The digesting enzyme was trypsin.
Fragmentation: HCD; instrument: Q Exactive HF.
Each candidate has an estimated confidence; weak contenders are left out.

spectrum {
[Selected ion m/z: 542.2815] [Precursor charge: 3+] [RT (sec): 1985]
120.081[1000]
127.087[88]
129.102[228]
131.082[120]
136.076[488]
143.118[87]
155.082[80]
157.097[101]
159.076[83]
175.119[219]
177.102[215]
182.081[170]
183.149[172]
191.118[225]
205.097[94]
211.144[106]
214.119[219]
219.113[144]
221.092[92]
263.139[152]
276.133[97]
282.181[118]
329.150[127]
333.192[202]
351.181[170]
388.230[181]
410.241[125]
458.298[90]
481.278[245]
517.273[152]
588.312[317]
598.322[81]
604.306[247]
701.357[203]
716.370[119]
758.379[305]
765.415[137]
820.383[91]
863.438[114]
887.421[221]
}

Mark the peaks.
a2 at 131.08, b2 at 159.08, y1 at 175.12, PLA internal at 282.18, y6^2 at 351.18, y3 at 388.23, PLAQ internal at 410.24, PLAQA internal at 481.28, y4 at 517.27, y5 at 604.31, y6 at 701.36, y7 at 758.38, y8 at 887.42

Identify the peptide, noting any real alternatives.
GTPLAQAVEGPSENVR - high, 99%

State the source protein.
Cytochrome b-c1 complex subunit 1, mitochondrial (Uqcrc1, Q9CZ13), residues 194 to 209.

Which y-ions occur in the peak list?
y1, y3, y4, y5, y6, y7 and y8.

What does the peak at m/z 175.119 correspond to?
The signal at m/z 175.119 corresponds to y1, namely the last residue (R), charge 1+.